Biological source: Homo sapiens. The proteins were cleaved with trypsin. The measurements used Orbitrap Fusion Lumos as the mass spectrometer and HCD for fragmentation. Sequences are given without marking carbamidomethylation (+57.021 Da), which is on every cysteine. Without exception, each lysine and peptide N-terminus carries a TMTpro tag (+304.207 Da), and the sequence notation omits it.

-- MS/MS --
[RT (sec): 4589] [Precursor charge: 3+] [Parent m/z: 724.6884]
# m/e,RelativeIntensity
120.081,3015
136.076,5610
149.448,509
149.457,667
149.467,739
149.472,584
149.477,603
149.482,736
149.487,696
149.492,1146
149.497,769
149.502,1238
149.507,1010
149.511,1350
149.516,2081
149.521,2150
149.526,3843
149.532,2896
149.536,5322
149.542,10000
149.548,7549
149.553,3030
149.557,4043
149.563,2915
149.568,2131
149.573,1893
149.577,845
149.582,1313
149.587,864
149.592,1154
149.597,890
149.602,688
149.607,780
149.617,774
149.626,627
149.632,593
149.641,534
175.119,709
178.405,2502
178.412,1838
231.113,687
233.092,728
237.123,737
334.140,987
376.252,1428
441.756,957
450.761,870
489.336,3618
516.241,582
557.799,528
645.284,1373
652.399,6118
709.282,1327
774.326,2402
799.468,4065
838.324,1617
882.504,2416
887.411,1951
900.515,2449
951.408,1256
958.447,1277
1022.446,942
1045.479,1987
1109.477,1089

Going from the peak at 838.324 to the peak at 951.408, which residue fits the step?
The gap equals 113.084 and corresponds to leucine or isoleucine (L/I), which has a residue mass of 113.084.

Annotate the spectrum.
120.081: imm F
136.076: imm Y
175.119: y1
376.252: b1
489.336: b2
516.241: y4-64
645.284: y5-64
652.399: b3
709.282: y5
774.326: y6-64
799.468: b4
838.324: y6
882.504: b5-18
887.411: y7-64
900.515: b5
951.408: y7
958.447: y8-64
1022.446: y8
1045.479: y9-64
1109.477: y9

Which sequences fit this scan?
ALYFTYSALEEEM(ox)ER [firm]

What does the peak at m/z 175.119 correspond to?
The identity of the m/z 175.119 peak is y1: the last residue (R), charge 1+.

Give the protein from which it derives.
Heme oxygenase 2 (HMOX2, P30519), residues 73 to 87.

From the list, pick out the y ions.
y1, y5, y6, y7, y8 and y9.